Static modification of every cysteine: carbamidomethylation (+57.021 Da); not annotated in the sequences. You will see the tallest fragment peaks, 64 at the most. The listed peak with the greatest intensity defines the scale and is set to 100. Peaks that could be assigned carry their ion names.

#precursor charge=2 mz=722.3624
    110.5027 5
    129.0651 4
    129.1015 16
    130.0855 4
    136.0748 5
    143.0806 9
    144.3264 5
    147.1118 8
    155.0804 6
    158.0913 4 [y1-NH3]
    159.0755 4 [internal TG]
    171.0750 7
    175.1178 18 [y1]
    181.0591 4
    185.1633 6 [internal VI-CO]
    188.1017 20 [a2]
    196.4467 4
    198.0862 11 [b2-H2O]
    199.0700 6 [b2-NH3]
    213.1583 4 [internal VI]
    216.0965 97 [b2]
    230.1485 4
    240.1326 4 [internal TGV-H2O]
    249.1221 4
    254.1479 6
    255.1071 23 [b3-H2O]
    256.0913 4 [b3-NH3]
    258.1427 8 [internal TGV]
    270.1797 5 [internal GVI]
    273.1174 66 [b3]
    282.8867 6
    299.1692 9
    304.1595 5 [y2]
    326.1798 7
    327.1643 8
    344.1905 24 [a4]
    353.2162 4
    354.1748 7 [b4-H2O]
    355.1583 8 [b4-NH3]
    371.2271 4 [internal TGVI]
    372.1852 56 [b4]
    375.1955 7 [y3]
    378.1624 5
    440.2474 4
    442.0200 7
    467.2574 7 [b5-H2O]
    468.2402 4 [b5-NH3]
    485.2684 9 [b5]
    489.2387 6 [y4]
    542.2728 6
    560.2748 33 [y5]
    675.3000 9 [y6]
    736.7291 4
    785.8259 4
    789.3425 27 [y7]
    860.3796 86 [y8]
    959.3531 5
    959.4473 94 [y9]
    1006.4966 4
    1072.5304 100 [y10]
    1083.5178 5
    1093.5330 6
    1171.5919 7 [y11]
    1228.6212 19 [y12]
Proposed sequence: NTGVIVANDANAER
Confidence: firm
PTMs: none; Molecular formula: C58H98N20O23; Calculated monoisotopic mass: 1442.7114 Da; Mass error: -0.8 ppm; Matched intensity: 82%; Backbone bonds with an ion: 12 of 13; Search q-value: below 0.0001; From protein: NOP2 nucleolar protein homolog (yeast) (NOP2, A0A671WIP9); Protein's organism: Sparus aurata; Precursor neutral mass: 1442.710 Da

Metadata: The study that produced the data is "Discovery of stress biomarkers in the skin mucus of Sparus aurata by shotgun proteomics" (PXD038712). The material is from Sparus aurata. Recorded for this sample: material: skin mucus; treatment: repeated net-handling. Digest: trypsin. Source instrument: Q Exactive.